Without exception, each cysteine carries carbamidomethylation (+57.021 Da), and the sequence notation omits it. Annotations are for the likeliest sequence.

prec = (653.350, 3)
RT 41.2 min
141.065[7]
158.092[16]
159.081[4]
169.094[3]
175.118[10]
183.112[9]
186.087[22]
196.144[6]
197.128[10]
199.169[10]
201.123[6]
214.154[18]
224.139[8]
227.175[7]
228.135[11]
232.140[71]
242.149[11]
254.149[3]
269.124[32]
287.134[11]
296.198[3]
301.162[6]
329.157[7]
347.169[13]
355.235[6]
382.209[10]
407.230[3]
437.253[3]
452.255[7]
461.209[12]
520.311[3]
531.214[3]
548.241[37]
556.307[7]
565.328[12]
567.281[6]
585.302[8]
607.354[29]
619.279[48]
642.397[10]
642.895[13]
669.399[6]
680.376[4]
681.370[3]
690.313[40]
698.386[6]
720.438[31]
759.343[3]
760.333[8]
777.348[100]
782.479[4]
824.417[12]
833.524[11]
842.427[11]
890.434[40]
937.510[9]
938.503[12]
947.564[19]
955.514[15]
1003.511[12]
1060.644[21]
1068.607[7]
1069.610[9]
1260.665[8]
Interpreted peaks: 175.118 -> y1 +R, 232.140 -> y2 +G, 347.169 -> y3 +N[Deamidated], 461.209 -> y4 +N, 548.241 -> y5 +S, 619.279 -> y6 +A, 690.313 -> y7 +A, 777.348 -> y8 +S, 890.434 -> y9 +I, 1003.511 -> y10 +L, 1260.665 -> y13 +SGL, 186.087 -> b2 +NA, 287.134 -> b3 +T, 585.302 -> b7, 698.386 -> b8 +I, 842.427 -> b10 +SG, 955.514 -> b11 +L, 1068.607 -> b12 +L, 329.157 -> y3-H2O, 531.214 -> y5-NH3, 759.343 -> y8-H2O, 760.333 -> y8-NH3, 269.124 -> b3-H2O, 382.209 -> b4-H2O, 567.281 -> b7-H2O, 680.376 -> b8-H2O, 824.417 -> b10-H2O, 937.510 -> b11-H2O, 938.503 -> b11-NH3, 158.092 -> a2, 183.112 -> int. IS-H2O, 201.123 -> int. IS, 227.175 -> int. LL, 228.135 -> int. LGG, 242.149 -> int. GAI, 1069.610 -> b12 isotope
Peptide call: NATLGGAISGLLISAASNN[Deamidated]GR
Match confidence: almost certain
Monoisotopic mass: 1957.0229 Da | Observed mass: 1957.028 Da

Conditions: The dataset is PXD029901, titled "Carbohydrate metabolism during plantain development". Sample species: Musa AAB Group. Sample details: material: fruit pulp; extract: phenol extraction, ammonium acetate precipitation, tryptic digest. The digestion used trypsin. MS/MS acquired on Q Exactive.